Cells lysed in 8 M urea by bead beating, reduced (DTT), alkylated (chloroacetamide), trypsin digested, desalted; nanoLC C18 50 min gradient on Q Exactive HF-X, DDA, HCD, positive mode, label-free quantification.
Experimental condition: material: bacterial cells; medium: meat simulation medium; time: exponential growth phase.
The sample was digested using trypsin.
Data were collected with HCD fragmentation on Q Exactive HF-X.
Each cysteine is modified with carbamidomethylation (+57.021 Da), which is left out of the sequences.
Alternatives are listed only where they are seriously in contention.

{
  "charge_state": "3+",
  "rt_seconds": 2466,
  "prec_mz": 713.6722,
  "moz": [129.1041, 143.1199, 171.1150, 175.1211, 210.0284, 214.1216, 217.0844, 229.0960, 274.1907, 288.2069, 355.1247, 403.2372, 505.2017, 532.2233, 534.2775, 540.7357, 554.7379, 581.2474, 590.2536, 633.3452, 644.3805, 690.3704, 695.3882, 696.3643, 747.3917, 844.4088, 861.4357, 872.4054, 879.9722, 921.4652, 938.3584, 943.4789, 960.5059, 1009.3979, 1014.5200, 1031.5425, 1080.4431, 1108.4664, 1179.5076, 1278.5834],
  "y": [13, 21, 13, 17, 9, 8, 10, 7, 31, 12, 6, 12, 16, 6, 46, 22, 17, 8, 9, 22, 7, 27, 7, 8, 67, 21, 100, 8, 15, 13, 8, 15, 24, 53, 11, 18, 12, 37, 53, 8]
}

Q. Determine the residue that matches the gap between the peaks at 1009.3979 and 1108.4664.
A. The gap is 99.0685, which matches valine (V), residue mass 99.0684.

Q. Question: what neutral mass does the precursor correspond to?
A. Computed: 2137.995 Da. Method: (m/z − 1.00728) × 3.

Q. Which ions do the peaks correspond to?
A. {"y1": 175.1211, "y2": 274.1907, "y3": 403.2372, "y4": 534.2775, "y5": 633.3452, "y6": 690.3704, "y7": 747.3917, "y8": 861.4357, "y9": 960.5059, "y10": 1031.5425, "b2": 217.0844, "b8": 938.3584, "b9": 1009.3979, "b9^2": 505.2017, "b10": 1108.4664, "b10^2": 554.7379, "b11": 1179.5076, "b11^2": 590.2536, "b12": 1278.5834, "y8-NH3": 844.4088, "y9-NH3": 943.4789, "y10-NH3": 1014.5200, "b11-H2O^2": 581.2474, "internal AV-CO": 143.1199, "internal AV": 171.1150, "internal VN": 214.1216, "internal NGG": 229.0960}

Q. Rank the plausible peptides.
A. {"TDNPEHEDAVAVNGGVMEVR": "near certain"}

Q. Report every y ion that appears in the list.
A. y1, y2, y3, y4, y5, y6, y7, y8, y9 and y10.

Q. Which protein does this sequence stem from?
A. ATP synthase epsilon chain (atpC, A0AAW9JPK5, Carnobacterium maltaromaticum), residues 55 to 74.